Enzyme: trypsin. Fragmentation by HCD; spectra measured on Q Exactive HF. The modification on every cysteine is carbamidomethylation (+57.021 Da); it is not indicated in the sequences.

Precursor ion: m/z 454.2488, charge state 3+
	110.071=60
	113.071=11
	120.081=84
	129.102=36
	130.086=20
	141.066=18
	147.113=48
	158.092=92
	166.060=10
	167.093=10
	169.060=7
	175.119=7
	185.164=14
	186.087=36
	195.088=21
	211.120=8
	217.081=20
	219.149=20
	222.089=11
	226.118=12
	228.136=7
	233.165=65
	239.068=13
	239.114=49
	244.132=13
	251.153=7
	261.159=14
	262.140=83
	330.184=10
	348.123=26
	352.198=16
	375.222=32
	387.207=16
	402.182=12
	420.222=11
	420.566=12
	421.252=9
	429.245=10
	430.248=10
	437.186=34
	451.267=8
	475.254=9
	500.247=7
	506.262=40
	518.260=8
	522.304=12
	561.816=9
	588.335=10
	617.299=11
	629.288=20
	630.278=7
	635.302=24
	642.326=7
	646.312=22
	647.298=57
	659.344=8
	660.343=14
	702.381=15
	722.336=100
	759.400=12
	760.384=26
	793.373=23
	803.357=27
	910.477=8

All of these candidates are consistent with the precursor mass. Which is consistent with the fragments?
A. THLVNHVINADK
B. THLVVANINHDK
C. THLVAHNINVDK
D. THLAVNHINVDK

Choice C (THLVAHNINVDK).

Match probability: 99%
Assigned peaks: imm H at 110.071, y1-18 at 129.102, y1-17 at 130.086, y1 at 147.113, a2 at 211.120, b2 at 239.114, y2-18 at 244.132, y2 at 262.140, b6^2+ at 330.184, b3 at 352.198, b7^2+ at 387.207, y7^2+ at 420.222, y11^3+ at 420.566, int. HLVA at 421.252, b4 at 451.267, y4 at 475.254, b5 at 522.304, y10^2+ at 561.816, y5 at 588.335, y6 at 702.381, y8 at 910.477
Probably mixed in: NASEMIDK (2+, m/z 454.21): b2 at 186.087, y3 at 375.222, y4 at 506.262, y6 at 722.336, y7 at 793.373